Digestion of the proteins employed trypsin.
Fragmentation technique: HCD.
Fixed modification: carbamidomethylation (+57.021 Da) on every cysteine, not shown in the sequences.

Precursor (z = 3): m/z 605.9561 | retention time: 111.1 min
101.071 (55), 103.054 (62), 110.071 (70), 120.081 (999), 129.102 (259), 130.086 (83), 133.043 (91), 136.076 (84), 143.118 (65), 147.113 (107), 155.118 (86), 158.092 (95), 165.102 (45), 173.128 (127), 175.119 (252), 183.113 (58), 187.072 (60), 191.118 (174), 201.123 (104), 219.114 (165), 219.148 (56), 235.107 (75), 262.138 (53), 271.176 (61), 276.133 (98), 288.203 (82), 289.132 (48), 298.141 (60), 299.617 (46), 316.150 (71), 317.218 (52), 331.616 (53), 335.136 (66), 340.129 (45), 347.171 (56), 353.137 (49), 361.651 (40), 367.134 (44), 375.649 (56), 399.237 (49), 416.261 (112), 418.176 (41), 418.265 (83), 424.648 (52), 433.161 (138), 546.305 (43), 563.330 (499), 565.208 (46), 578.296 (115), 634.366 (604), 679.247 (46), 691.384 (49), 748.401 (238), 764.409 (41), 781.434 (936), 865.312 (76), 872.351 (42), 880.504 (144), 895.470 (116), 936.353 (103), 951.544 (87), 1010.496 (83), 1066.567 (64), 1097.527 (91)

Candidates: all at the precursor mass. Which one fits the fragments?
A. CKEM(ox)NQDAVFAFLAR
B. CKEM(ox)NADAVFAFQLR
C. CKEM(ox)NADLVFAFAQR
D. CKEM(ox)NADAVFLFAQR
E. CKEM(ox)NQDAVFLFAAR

Option B. Matched ions (b and y): 6 for A, 18 for B, 11 for C, 15 for D and 6 for E.

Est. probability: 99%
Identified fragments: y1 = 175.119, y2 = 288.203, y3 = 416.261, y4 = 563.330, y5 = 634.366, y6 = 781.434, y7 = 880.504, y8 = 951.544, y9 = 1066.567, b2 = 289.132, b3 = 418.176, b4 = 565.208, b5 = 679.247, b5(2+) = 340.129, b6(2+) = 375.649, b7 = 865.312, b7(2+) = 433.161, b8 = 936.353, y1-NH3 = 158.092, y2-NH3 = 271.176, y3-NH3 = 399.237, y4-NH3 = 546.305, y6-NH3 = 764.409, b5-NH3(2+) = 331.616, b6-NH3(2+) = 367.134, b7-NH3(2+) = 424.648, b8-CH4SO = 872.351, a1 = 133.043, internal-AD = 187.072, internal-FA-CO = 191.118, internal-FA = 219.114, internal-FQ = 276.133, internal-AFQ = 347.171, Q immonium = 101.071, F immonium = 120.081